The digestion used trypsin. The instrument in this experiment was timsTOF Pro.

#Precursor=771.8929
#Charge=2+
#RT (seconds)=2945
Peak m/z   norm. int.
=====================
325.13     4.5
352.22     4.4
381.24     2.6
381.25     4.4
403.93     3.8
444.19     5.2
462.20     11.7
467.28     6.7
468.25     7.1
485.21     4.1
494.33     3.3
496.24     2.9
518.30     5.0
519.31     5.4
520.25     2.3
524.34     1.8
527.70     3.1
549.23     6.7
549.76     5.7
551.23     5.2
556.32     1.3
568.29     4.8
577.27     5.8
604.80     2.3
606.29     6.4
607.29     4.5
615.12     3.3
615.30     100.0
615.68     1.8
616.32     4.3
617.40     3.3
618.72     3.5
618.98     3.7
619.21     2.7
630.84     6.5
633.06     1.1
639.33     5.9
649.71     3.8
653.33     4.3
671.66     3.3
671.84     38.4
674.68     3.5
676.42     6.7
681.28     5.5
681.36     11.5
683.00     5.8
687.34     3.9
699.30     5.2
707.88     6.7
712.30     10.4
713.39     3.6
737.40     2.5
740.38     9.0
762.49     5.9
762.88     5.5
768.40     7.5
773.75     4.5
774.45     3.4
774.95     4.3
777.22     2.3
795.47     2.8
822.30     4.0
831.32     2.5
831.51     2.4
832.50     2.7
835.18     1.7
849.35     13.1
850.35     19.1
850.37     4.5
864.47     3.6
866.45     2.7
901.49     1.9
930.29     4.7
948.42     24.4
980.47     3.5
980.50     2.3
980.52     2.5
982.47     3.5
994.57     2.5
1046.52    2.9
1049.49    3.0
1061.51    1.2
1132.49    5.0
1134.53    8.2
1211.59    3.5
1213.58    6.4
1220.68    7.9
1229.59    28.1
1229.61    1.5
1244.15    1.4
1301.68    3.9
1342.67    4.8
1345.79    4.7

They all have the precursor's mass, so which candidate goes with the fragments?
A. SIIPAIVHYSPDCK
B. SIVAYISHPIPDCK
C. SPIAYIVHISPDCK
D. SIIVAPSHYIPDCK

A fits best.

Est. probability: 99%
Matched peaks:
615.30	y11++
671.84	y12++
1229.59	y11
948.42	y8
849.35	y7
462.20	y4
681.36	int. PAIVHY
712.30	y6
549.23	y5
676.42	b7-H2O
606.29	y11-H2O++
762.88	precursor-H2O++
444.19	y4-H2O
1342.67	y12
381.25	int. PAIV
485.21	int. HYSP
1211.59	y11-H2O
994.57	b9
831.51	b8
1061.51	y9